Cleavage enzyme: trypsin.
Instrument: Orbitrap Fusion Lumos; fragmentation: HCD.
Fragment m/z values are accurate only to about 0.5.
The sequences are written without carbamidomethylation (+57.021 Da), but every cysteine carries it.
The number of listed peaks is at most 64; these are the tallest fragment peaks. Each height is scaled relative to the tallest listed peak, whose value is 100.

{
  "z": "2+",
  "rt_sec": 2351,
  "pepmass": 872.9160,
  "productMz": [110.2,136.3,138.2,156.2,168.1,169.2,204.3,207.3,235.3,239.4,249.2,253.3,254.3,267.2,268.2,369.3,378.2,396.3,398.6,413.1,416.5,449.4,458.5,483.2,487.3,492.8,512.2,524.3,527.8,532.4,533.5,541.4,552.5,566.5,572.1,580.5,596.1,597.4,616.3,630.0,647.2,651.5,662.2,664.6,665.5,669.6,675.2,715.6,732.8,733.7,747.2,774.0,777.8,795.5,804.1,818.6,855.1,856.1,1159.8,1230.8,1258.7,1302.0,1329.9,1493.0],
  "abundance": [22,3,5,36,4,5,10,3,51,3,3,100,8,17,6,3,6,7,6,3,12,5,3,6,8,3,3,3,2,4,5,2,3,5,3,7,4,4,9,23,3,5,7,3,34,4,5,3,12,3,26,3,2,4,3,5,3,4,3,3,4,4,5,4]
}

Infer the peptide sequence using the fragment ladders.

At charge 2+, a precursor m/z of 872.9160 gives a neutral mass of 1743.817 Da.

y-ion series, C-terminus onward, starting at 19.018 (water plus a proton):
y1 156.2: +137.2 = H
y2 253.3: +97.1 = P
y3 416.5: +163.2 = Y
y4 487.3: +70.8 = A
Delta (MH+ - last y): 1257.5 = a gap, not read here

b series, reading in from the N-terminus, initial value a proton (1.007):
b2 267.2: +266.2 = a gap that may be E + H (this step gives no order)
b3 396.3: +129.1 = E
b4 533.5: +137.2 = H
b5 662.2: +128.7 = E
b6 818.6: +156.4 = R
b? 1159.8: +341.2 = a gap, not read here
b? 1258.7: +98.9 = V
b? 1329.9: +71.2 = A
b? 1493.0: +163.1 = Y
Delta (MH+ - H2O - last b): 233.8 = a gap that may be A + Y, or F + S, or H + P, or M(+15.99) + S (this step gives no order)

These steps get as far as {266.2}EHER{341.2}VAYPH, leaving the gaps open.

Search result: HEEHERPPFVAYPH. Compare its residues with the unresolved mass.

The gap of 266.2 is HE, calculated 266.102.
The gap of 341.2 is PPF, calculated 341.174.
The peptide's calculated mass is 1743.812 Da.

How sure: confident, 99%
Fragment annotation: 136.3 is Imm-Y | 138.2 is y1-H2O | 156.2 is y1 | 235.3 is y2-H2O | 239.4 is a2 | 249.2 is b2-H2O | 253.3 is y2 | 267.2 is b2 | 378.2 is b3-H2O | 396.3 is b3 | 416.5 is y3 | 487.3 is y4 | 533.5 is b4 | 630.0 is b10++ | 662.2 is b5 | 665.5 is b11++ | 715.6 is y6-H2O | 747.2 is b12++ | 818.6 is b6 | 1159.8 is b9 | 1230.8 is a10 | 1258.7 is b10 | 1329.9 is b11 | 1493.0 is b12